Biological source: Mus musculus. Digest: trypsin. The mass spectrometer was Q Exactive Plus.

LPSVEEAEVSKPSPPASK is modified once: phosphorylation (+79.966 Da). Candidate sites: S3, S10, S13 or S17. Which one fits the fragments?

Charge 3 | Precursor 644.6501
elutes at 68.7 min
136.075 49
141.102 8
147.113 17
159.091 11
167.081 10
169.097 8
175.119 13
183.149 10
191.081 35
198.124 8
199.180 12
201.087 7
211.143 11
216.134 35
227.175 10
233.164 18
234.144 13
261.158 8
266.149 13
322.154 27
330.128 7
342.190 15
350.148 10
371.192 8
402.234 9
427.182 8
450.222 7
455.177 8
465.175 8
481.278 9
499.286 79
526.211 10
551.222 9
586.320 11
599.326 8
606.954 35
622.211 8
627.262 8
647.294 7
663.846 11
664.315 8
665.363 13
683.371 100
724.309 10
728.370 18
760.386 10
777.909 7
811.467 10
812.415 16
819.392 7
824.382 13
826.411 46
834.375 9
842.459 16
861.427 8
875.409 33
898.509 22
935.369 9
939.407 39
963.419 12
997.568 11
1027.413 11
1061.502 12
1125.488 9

The modification is placed on S3, which gives LPS(+79.97)VEEAEVSKPSPPASK. The observation of y14^2 at 728.370, y9 at 898.509 and y10 at 997.568 is consistent with S3 and inconsistent with S10. S3 fits y7 at 683.371, y14^2 at 728.370 and y9 at 898.509; the alternative, S13, fails to. S3 accounts for y5 at 499.286, y7 at 683.371 and y9 at 898.509, which S17 cannot do.

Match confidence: very strong
Matched peaks:
* 147.113 = y1
* 234.144 = y2
* 402.234 = y4
* 499.286 = y5
* 586.320 = y6
* 683.371 = y7
* 342.190 = y7^2
* 811.467 = y8
* 898.509 = y9
* 997.568 = y10
* 599.326 = y12^2
* 663.846 = y13^2
* 728.370 = y14^2
* 777.909 = y15^2
* 606.954 = y17^3
* 211.143 = b2
* 935.369 = b8
* 216.134 = y2-H2O
* 481.278 = y5-H2O
* 665.363 = y7-H2O
* 812.415 = y16-H3PO4^2
* 183.149 = a2
* 350.148 = a3
* 141.102 = internal-PA-CO
* 169.097 = internal-PA
* 201.087 = internal-EA
* 266.149 = internal-PPA
* 330.128 = internal-EEA
* 622.211 = internal-PS(+79.97)VEE